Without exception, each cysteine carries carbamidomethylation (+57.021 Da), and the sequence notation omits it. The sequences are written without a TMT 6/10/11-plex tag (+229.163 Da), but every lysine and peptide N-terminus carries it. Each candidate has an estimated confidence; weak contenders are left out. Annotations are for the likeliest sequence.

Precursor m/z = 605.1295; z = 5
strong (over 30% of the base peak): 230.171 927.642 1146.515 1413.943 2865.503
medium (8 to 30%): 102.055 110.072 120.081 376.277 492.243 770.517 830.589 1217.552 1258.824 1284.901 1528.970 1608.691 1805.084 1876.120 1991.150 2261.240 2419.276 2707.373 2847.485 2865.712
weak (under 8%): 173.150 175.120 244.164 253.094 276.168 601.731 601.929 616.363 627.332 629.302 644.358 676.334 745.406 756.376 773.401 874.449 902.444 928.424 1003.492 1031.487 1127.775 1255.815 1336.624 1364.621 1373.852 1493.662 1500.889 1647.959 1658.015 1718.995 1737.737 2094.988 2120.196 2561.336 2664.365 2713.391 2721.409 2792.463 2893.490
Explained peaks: y1 +K (376.277); y3 +PK (830.589); y4 +P (927.642); y5 +K (1284.901); y6 +E (1413.943); y7 +D (1528.970); y8 +E (1658.015); y9 +F (1805.084); y10 +A (1876.120); y11 +D (1991.150); y12 +E (2120.196); b3 +REE (644.358); b4 +E (773.401); b5 +E (902.444); b6 +E (1031.487); b7 +D (1146.515); b8 +A (1217.552); b9 +F (1364.621); b10 +E (1493.662); b11 +D (1608.691); b12 +E (1737.737); b13 +K (2094.988); b3-NH3 (627.332); b4-NH3 (756.376); a3 (616.363); a4 (745.406); a5 (874.449); a6 (1003.492); a9 (1336.624); p-NH3^5 (601.731); Imm-E (102.055); Imm-F (120.081); intact tag (230.171); p-NH3^5 13C (601.929)
Top hit: REEEEEDAFEDEKPPKK
Confidence in the match: high, 99%
Modifications: only the fixed ones
Molecular formula: C121[13C]16H217N27[15N]4O44
Monoisotopic mass: 3020.6114 Da
Precursor error: -0.1 ppm
Intensity explained: 57%
Backbone bonds with an ion: 13 of 16
Measured neutral mass: 3020.611 Da

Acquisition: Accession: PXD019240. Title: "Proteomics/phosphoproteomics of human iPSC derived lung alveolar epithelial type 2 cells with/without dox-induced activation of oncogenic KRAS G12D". Origin (species): Homo sapiens. Sample conditions: strain: iPSC line with NKX2-1 GFP and SFTPC tdTomato reporters; material: iPSC-derived alveolar epithelial type 2 cells; genotype: doxycycline-inducible KRAS G12D in AAVS1; extract: whole proteome; tmt mix: doxycycline vs vehicle. Proteolytic enzyme: trypsin. Acquired on Q Exactive HF-X. Note that fragments of known charge are reported as if singly charged.